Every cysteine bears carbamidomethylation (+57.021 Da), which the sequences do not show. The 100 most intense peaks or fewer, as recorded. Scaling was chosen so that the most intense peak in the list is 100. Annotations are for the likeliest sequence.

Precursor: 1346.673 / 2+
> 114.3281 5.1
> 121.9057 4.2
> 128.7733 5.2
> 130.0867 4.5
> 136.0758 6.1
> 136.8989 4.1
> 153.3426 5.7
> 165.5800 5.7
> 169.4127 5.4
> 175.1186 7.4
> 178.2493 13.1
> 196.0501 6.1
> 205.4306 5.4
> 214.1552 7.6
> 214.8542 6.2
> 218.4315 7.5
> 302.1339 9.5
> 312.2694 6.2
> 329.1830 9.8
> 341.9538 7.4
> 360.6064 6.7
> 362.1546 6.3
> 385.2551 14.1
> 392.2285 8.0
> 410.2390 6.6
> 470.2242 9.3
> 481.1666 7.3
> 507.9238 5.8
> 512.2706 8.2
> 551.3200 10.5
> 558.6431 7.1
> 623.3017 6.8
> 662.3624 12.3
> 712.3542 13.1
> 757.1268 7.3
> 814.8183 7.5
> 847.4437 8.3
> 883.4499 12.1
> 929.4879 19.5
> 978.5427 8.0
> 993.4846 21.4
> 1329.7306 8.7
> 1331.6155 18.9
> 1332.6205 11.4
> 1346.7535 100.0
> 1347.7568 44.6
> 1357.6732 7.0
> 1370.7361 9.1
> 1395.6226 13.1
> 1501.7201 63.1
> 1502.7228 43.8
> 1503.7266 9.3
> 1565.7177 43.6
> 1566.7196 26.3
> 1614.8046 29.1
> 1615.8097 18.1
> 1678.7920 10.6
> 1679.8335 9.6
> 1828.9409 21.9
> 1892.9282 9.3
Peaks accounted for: 1501.7201 is y13-CH4SO; 1502.7228 is y13-CH4SO isotope; 1565.7177 is y13; 1614.8046 is y14-CH4SO; 1566.7196 is y13 isotope; 1828.9409 is y16-CH4SO; 993.4846 is y8; 929.4879 is y8-CH4SO; 1331.6155 is y11-CH4SO; 1615.8097 is y14-CH4SO isotope; 385.2551 is y3; 712.3542 is b7-NH3; 1395.6226 is y11; 662.3624 is y5; 883.4499 is b9-H2O; 1332.6205 is y11-CH4SO isotope; 1678.7920 is y14; 329.1830 is b3; 302.1339 is int TEA; 1892.9282 is y16; 1503.7266 is y13-CH4SO 2nd isotope; 512.2706 is b5-NH3; 214.1552 is a2; 175.1186 is y1; 410.2390 is b4-H2O; 136.0758 is imm. Y
Possible sequences:
1. QLSVTEAATLIGLCQNPSM[Oxidation]YNPLR (fairly high, 90%)
PTMs: oxidation on M19; Calculated mass: 2691.3360 Da; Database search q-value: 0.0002; Neutral mass: 2691.331 Da; Residues whose order the peaks leave open: Q1-S3, V4-A8, T9-L10, G12-L13, C14-N16, P17-M19, Y20-N21, P22-L23

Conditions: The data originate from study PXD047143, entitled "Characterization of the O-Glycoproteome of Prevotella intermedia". This sample is of Prevotella intermedia ATCC 25611 = DSM 20706 origin. Conditions of this sample: strain: ATCC 25611. Peptides were generated by digestion with trypsin. Acquisition was done on Orbitrap Fusion Lumos.